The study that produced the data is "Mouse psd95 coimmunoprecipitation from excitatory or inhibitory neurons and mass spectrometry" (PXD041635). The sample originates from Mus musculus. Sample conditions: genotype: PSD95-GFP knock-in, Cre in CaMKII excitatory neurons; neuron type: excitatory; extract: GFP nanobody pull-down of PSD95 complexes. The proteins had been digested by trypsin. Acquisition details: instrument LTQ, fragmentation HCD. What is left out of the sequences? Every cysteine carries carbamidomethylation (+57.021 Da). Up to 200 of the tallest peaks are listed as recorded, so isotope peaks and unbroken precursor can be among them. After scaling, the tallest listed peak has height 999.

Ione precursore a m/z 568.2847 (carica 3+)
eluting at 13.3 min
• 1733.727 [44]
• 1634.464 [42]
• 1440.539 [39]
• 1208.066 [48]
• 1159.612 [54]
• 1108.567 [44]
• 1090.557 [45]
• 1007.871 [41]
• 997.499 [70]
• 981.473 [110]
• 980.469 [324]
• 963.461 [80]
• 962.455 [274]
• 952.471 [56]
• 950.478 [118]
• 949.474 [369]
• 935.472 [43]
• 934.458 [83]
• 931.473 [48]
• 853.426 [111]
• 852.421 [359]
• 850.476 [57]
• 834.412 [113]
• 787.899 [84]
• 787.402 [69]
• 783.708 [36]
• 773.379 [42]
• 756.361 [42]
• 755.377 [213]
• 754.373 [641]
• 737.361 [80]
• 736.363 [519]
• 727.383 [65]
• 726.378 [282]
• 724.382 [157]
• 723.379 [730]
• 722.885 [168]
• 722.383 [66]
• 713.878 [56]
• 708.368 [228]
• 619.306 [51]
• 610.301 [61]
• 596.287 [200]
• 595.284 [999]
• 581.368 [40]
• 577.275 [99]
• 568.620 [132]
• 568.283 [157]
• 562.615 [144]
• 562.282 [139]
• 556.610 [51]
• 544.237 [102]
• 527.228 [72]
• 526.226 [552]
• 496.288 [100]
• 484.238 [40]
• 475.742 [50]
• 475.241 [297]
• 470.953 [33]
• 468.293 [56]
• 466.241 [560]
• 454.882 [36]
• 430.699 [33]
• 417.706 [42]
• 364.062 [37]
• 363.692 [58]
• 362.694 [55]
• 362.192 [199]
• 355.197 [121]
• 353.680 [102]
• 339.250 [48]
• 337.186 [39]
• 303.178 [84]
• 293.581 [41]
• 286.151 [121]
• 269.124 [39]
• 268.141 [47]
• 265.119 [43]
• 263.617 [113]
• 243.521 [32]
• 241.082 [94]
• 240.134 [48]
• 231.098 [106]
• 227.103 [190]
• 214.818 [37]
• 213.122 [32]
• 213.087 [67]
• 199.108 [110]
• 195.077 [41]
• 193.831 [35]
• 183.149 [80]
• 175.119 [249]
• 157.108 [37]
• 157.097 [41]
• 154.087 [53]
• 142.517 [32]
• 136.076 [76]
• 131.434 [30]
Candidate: EEERPLPEKEYQR - secure
Modified residues: none | Calculated monoisotopic mass: 1701.8322 Da | Explained intensity: 83% | Cleavages seen: 10 of 12 | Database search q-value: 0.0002 | Protein match: Potassium voltage-gated channel subfamily A member 1 (Kcna1, P16388) | Location: 139-151 | Taxon: Mus musculus | Measured neutral mass: 1701.832 Da
Peak assignments: 136.076 Imm-Y | 157.108 y1-H2O | 175.119 y1 | 199.108 internal-PE-CO | 227.103 internal-PE | 231.098 a2 | 241.082 b2-H2O | 263.617 b4-H2O++ | 286.151 y2-NH3 | 303.178 y2 | 337.186 internal-PEK-H2O | 353.680 y5-NH3++ | 355.197 internal-PEK | 362.192 y5++ | 362.694 y5++ isotope | 417.706 b7-NH3++ | 466.241 y3 | 475.241 y7++ | 475.742 y7++ isotope | 484.238 internal-PEKE | 496.288 internal-ERPL | 526.226 b4-H2O | 527.228 b4-H2O isotope | 544.237 b4 | 562.282 prec-H2O+++ | 562.615 prec-H2O+++ isotope | 568.283 prec+++ | 568.620 prec+++ isotope | 577.275 y4-H2O | 595.284 y4 | 596.287 y4 isotope | 610.301 b10-H2O++ | 619.306 b10++ | 713.878 y11-H2O++ | 722.885 y11++ | 723.379 y5 | 724.382 y5 isotope | 726.378 a6 | 727.383 a6 isotope | 736.363 b6-H2O | 737.361 b6-H2O isotope | 754.373 b6 | 755.377 b6 isotope | 756.361 b12-NH3++ | 787.402 y12++ | 787.899 y12++ isotope | 852.421 y6 | 853.426 y6 isotope | 949.474 y7 | 950.478 y7 isotope | 952.471 a8 | 962.455 b8-H2O | 963.461 b8-H2O isotope | 980.469 b8 | 981.473 b8 isotope | 1090.557 b9-H2O | 1108.567 b9 | 1159.612 y9